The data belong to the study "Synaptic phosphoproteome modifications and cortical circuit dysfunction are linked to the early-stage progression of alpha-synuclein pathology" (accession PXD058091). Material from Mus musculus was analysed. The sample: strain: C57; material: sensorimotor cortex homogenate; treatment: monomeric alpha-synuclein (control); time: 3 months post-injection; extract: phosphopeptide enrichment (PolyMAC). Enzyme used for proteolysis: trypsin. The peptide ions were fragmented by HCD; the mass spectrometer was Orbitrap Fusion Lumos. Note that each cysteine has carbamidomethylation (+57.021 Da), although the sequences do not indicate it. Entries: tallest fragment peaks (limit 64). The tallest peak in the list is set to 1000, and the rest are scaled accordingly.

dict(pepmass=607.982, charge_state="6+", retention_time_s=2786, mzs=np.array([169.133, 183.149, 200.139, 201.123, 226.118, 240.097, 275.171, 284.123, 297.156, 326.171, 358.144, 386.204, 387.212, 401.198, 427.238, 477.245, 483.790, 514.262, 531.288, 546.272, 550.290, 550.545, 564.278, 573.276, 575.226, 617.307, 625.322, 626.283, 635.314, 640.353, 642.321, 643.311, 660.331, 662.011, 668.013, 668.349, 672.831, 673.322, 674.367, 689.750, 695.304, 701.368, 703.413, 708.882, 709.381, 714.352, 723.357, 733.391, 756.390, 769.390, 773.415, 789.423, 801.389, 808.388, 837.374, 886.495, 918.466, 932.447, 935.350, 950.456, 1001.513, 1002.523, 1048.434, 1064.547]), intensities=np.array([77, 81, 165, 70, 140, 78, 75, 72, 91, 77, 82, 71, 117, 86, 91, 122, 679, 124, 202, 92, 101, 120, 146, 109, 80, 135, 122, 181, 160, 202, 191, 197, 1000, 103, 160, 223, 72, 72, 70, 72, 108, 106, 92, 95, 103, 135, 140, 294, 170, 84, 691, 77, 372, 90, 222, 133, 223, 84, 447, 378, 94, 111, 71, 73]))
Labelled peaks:
483.790  y8 2+
640.353  y11 2+ +PTD
427.238  y11 3+
708.882  y12 2+ +H
625.322  y16 3+
1001.513  y17 2+ +Q
668.013  y17 3+
733.391  y19 3+ +PV
200.139  b2 +AK
573.276  b10 2+
672.831  b12 2+ +AQ
723.357  b13 2+ +T
564.278  b10-H2O 2+
674.367  b13-H3PO4 2+
714.352  b13-H2O 2+
326.171  PLD internal
668.349  y17 3+ iso1
709.381  y12 2+ iso1
Best candidate: AKPLDVKS(+79.97)PEAQTPVQEEAKHPTDIRPPEQVK (prob. 0.90)
Modifications: phosphorylation on S8
Elemental formula: C156H257N44O54P
Calculated monoisotopic mass: 3641.8454 Da
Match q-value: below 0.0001
Protein match: Neurofilament heavy polypeptide (Nefh, P19246)
Observed mass: 3641.848 Da
Order taken from the database: A1-K2, P3-E10, A11-Q12, P14-V15, E17-K20, P22-D24, I25-K32